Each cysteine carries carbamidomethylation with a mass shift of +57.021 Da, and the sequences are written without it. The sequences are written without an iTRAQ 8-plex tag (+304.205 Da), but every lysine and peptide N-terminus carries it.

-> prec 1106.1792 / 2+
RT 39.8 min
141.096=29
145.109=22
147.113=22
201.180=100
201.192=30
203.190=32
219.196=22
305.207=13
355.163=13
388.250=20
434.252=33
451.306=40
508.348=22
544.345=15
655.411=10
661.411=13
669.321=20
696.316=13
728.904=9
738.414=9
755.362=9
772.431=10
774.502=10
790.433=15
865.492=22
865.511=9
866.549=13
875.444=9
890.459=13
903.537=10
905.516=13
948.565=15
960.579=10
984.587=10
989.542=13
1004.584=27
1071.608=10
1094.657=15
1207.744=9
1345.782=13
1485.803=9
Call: EKLDLVSYFGK - firm
Elemental formula: C82[13C]21H167N22[15N]3O27 | Calculated mass: 2210.3079 Da | Share of listed intensity explained: 22% | Backbone bonds with an ion: 7 of 10 | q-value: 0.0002 | Source protein: 2',3'-cyclic-nucleotide 3'-phosphodiesterase (Cnp, P13233) | Neutral mass: 2210.344 Da | Residues the ladder does not order: L3-D4, S7-Y8, G10-K11
Fragment annotation:
m/z 434.252: b1
m/z 508.348: y2
m/z 655.411: y3
m/z 774.502: KLDL internal
m/z 866.549: b2
m/z 905.516: y5
m/z 1004.584: y6
m/z 1094.657: b4
m/z 1207.744: b5
m/z 1345.782: y9

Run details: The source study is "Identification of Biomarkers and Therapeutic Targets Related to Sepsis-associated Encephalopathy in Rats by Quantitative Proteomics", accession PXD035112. Taxonomy: Rattus norvegicus. Sample details: strain: Sprague-Dawley; material: whole brain tissue; time: 24 h after surgery; mixed groups: cecal ligation and puncture sepsis and sham surgery. The proteins had been digested by trypsin. The measurements were made on TripleTOF 5600.